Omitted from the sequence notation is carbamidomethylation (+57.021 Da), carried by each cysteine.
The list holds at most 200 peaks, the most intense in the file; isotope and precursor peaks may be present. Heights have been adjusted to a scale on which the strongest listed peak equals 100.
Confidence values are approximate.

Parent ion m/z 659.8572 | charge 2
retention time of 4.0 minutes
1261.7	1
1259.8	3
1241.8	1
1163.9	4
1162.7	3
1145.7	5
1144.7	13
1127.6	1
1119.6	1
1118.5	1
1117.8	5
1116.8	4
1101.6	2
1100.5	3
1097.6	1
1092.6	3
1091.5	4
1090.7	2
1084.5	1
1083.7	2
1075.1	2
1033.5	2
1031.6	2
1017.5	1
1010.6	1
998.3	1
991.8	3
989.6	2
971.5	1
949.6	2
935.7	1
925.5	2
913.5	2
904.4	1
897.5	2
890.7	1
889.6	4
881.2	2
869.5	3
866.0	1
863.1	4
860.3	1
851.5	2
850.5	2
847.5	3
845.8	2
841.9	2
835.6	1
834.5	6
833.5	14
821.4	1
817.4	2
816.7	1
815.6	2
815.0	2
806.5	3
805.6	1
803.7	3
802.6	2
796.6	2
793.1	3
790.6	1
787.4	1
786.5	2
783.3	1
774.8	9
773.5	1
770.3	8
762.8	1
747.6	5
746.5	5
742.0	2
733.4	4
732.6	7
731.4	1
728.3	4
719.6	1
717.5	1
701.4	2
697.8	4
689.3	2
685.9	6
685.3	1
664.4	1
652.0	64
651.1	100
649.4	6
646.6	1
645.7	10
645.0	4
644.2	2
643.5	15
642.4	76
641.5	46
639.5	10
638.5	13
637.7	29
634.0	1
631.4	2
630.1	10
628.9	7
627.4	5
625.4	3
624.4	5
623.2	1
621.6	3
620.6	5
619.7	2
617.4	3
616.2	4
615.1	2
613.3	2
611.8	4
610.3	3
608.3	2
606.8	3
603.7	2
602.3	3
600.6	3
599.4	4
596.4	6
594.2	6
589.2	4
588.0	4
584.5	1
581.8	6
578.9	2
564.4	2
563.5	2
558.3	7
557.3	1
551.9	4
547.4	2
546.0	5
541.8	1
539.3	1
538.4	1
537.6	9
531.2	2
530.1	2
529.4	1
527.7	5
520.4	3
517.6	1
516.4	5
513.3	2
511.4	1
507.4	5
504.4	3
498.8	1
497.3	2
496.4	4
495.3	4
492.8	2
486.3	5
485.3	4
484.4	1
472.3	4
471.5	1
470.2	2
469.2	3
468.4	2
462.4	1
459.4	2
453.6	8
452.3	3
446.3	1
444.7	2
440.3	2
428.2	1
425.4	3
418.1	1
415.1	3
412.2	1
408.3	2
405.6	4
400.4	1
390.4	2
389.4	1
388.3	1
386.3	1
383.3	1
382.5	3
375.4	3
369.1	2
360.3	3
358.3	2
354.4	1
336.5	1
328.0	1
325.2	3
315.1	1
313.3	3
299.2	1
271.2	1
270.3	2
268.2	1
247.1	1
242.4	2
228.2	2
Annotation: none
First choice: no confident match

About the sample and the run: The sample under study is from Rattus norvegicus. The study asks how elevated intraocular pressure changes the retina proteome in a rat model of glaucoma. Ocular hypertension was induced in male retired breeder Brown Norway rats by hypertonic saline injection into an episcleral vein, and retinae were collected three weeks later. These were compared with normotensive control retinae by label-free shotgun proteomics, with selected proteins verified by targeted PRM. Conditions of this sample: strain: Brown Norway; material: retina. Protein digestion was performed with trypsin. Acquisition instrument: LTQ Orbitrap Velos. Fragments were measured at unit resolution, so match them within 0.5 m/z.